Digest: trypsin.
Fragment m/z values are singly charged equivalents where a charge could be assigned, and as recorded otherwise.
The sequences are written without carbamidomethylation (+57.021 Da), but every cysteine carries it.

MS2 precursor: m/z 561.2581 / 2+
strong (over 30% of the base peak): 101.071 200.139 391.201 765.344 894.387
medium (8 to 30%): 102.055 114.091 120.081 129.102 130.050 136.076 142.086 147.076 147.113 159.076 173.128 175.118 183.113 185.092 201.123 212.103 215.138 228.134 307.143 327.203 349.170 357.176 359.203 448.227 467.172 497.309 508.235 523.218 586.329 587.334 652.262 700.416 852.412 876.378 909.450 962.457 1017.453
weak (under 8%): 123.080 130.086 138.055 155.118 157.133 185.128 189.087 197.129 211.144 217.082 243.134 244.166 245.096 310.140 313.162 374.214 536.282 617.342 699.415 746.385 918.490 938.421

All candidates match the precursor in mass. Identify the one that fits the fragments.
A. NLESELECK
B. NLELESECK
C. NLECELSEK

B, NLELESECK. Matched b and y ion counts: 6 for A, 8 for B and 5 for C.

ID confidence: very strong, 99%
Assigned peaks: 102.055 is imm(E), 129.102 is y1-H2O, 130.086 is y1-NH3, 147.113 is y1, 200.139 is a2, 228.134 is b2, 307.143 is y2, 357.176 is b3, 523.218 is y4, 652.262 is y5, 765.344 is y6, 876.378 is y7-H2O, 894.387 is y7